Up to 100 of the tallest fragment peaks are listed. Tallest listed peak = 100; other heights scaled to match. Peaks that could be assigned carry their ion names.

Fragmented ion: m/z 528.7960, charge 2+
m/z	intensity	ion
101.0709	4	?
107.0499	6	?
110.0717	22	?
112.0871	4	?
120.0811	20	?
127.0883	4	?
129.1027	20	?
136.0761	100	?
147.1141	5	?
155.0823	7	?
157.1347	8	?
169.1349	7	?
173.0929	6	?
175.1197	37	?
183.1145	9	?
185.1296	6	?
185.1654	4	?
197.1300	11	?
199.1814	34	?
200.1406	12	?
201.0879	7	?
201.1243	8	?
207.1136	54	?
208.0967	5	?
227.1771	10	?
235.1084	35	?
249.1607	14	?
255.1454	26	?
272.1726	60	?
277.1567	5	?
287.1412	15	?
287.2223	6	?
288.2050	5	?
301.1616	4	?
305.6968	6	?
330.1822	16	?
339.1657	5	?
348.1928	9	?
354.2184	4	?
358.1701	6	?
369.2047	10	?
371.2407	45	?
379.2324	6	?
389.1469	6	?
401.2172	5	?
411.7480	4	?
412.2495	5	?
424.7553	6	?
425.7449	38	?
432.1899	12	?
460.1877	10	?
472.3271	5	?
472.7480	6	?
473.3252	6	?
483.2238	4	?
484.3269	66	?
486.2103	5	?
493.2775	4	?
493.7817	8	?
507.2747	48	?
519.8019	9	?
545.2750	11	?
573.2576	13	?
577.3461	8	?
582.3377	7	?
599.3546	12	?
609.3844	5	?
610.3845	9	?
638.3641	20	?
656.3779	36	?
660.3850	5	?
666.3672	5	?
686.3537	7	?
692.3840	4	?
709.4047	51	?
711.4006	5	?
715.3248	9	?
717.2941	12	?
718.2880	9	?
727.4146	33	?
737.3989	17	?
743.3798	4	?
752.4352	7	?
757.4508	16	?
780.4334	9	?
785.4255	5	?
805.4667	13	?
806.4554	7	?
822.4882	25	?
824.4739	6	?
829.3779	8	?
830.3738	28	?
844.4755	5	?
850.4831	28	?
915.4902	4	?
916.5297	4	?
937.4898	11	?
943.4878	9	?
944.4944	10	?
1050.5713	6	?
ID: none found
Neutral mass: 1055.577 Da

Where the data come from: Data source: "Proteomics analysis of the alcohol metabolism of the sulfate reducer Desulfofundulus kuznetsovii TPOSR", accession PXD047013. Sample origin: Desulfofundulus sp. TPOSR. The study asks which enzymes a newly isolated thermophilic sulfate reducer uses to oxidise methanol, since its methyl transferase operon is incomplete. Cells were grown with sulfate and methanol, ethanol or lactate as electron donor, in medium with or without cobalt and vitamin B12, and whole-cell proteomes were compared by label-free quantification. Peptides were generated by digestion with trypsin. Instrument: Orbitrap Exploris 480, HCD.